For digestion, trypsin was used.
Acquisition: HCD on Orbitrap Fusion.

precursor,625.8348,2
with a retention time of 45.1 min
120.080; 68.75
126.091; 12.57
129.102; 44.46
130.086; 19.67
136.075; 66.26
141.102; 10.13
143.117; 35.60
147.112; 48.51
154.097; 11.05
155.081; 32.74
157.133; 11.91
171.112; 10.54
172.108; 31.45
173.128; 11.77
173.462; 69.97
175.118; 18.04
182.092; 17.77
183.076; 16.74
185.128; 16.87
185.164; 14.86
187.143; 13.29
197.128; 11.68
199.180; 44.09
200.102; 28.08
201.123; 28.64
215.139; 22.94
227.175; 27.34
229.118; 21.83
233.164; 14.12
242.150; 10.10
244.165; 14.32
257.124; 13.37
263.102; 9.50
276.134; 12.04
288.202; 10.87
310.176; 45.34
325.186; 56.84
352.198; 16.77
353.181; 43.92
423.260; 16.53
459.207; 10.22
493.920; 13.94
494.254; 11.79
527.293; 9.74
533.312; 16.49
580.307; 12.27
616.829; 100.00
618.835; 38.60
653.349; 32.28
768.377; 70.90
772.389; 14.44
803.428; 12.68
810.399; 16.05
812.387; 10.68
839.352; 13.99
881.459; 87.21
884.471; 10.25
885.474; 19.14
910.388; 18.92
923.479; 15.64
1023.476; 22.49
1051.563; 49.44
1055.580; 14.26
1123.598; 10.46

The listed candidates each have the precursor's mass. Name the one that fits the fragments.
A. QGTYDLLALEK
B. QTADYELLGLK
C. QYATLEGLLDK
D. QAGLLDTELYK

D
Tally of matched b and y ions: 1 for A, 1 for B, 1 for C and 9 for D.

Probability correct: 0.99
Annotated peaks: 129.10 is y1-H2O, 130.09 is y1-NH3, 136.08 is Imm-Y, 143.12 is internal-GL-CO, 147.11 is y1, 171.11 is internal-GL, 172.11 is a2, 182.09 is b2-H2O, 183.08 is b2-NH3, 199.18 is internal-LL-CO, 200.10 is b2, 201.12 is internal-LD-CO, 227.18 is internal-LL, 229.12 is internal-LD, 242.15 is internal-AGL, 257.12 is b3, 310.18 is y2, 352.20 is b4-H2O, 353.18 is b4-NH3, 423.26 is y3, 459.21 is internal-LDTE, 580.31 is b6-H2O, 616.83 is prec-H2O²⁺, 653.35 is y5, 768.38 is y6, 810.40 is b8-H2O, 881.46 is y7, 923.48 is b9-H2O, 1051.56 is y9